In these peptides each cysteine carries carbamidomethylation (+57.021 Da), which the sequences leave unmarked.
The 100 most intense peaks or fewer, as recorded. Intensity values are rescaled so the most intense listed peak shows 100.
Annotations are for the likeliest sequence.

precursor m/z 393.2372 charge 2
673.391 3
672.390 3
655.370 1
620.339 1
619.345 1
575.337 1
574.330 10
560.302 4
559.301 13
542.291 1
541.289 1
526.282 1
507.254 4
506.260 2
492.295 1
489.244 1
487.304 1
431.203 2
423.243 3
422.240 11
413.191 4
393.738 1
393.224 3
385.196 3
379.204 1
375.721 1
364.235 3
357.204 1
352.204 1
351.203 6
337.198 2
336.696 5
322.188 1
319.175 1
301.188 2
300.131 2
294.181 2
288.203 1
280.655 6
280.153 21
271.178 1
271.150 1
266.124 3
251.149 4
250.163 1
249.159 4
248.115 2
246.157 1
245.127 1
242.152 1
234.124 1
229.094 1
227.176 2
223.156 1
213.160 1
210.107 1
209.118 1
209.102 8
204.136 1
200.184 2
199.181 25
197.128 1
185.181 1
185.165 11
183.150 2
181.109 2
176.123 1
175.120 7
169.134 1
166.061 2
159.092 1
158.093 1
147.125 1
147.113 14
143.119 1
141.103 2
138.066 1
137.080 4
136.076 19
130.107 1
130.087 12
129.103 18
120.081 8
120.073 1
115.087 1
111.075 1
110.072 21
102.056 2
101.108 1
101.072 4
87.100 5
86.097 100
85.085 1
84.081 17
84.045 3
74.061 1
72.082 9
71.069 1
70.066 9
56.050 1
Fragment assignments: y(1) +K at 147.113, y(2) +F at 294.181, y(3) +G at 351.203, y(4) +A at 422.240, y(5) +H at 559.301, y(5)²⁺ at 280.153, y(6) +L at 672.390, y(6)²⁺ at 336.696, b(2) +LL at 227.176, b(3) +H at 364.235, b(5) +AG at 492.295, y(1)-H2O at 129.103, y(1)-NH3 at 130.087, a(2) at 199.181, int(HA-CO) at 181.109, int(HA) at 209.102, int(LH-CO) at 223.156, int(LH) at 251.149, int(HAG) at 266.124, int(LHA) at 322.188, int(HAGF) at 413.191, imm K-NH3 at 84.081, imm L/I at 86.097, imm K at 101.108, imm H at 110.072, imm F at 120.081, imm K-NH3+i at 85.085, imm L/I+i at 87.100, imm H+i at 111.075, y(1)-H2O+i at 130.107, a(2)+i at 200.184, int(HA)+i at 210.107, y(5)²⁺+i at 280.655, y(6)²⁺+i at 337.198, y(3)+i at 352.204, y(4)+i at 423.243, y(5)+i at 560.302, y(6)+i at 673.391
Top candidate: LLHAGFK [confident, 99%]
Modifications: none | Formula: C38H60N10O8 | Calculated monoisotopic mass: 784.4596 Da | Error: +0.4 ppm | Share of listed intensity explained: 71% | Cleavages seen: 6 of 6 | Observed mass: 784.460 Da

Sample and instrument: Organism: Mus musculus. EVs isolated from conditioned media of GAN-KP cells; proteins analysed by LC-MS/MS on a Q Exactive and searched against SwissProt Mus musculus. Sample conditions: strain: GAN-KP gastric cancer cells; material: extracellular vesicles from conditioned medium. The protein sample was treated with trypsin for digestion. These spectra were measured on Q Exactive.